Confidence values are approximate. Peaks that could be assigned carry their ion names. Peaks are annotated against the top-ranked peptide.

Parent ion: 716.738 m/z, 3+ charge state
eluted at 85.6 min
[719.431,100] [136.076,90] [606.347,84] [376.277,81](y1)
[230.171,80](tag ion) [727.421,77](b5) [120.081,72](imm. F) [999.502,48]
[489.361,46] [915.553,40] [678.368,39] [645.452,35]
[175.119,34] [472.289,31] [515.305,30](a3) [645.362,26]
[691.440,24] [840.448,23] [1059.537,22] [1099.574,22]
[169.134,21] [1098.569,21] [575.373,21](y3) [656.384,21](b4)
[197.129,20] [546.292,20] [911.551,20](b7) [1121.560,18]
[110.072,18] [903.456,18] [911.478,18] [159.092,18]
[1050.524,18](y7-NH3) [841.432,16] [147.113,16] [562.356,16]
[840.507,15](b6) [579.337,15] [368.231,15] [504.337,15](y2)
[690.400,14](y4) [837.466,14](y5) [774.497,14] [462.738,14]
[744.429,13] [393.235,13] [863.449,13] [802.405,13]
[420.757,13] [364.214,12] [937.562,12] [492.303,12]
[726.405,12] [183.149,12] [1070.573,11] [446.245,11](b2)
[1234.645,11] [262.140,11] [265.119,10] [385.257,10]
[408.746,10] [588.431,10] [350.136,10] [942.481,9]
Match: (tmt)-SEPLAIAVATEFDAQK(tmt), 99%
Modified residues: a TMT 6/10/11-plex tag on the N-terminus and a TMT 6/10/11-plex tag on K16; Elemental formula: C91[13C]8H160N20[15N]2O30; Calculated monoisotopic mass: 2147.1880 Da; Intensity explained: 30%; From protein: GM08665p (l(2)k14505, Q8T3M6); Species: Drosophila melanogaster; Neutral mass: 2147.192 Da
Likely co-fragmented peptide: (tmt)-GLDYYTGVIYEGVLK(tmt) [z=3] - y2 489.36, y3 588.43, y4 645.45, b4 678.37, y5 774.50, b5 841.43, y6 937.56, b6 942.48, b7 999.50, b8 1098.57

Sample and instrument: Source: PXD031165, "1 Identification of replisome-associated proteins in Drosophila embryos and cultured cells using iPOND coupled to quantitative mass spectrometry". The sample material stems from Drosophila melanogaster. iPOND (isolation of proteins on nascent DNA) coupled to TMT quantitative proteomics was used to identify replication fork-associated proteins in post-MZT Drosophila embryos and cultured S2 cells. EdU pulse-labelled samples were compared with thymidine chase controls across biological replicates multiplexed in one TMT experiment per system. Conditions of this sample: extract: iPOND streptavidin pull-down of EdU-labelled nascent chromatin; multiplexed conditions: EdU pulse and thymidine chase replicates. The digesting enzyme was trypsin. Fragmentation by HCD.